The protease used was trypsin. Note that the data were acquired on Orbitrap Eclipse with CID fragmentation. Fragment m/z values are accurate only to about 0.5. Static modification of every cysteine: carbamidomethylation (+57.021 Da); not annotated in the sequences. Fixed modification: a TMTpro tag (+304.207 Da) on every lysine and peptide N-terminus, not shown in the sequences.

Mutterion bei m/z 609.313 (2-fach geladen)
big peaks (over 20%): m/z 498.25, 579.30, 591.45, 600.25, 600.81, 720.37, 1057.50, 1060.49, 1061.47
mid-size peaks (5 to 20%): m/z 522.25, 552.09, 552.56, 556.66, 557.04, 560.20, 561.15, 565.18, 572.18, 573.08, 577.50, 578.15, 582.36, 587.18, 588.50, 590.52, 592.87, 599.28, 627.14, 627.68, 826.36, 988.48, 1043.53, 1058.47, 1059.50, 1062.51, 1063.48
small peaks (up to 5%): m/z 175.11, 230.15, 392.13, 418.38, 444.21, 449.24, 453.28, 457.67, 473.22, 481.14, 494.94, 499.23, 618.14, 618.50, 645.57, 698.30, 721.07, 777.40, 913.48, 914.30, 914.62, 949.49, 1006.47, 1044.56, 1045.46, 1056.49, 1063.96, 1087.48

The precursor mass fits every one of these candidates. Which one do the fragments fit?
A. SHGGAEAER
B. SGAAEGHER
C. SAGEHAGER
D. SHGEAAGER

B, i.e. SGAAEGHER.

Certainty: 99%
Peak assignments: 175.11 = y1, 392.13 = b1, 449.24 = b2, 498.25 = y4, 499.23 = y4 M+1, 522.25 = b8++, 591.45 = b4, 600.25 = p-H2O++, 720.37 = b5, 777.40 = b6, 826.36 = y8, 1043.53 = b8, 1044.56 = b8 M+1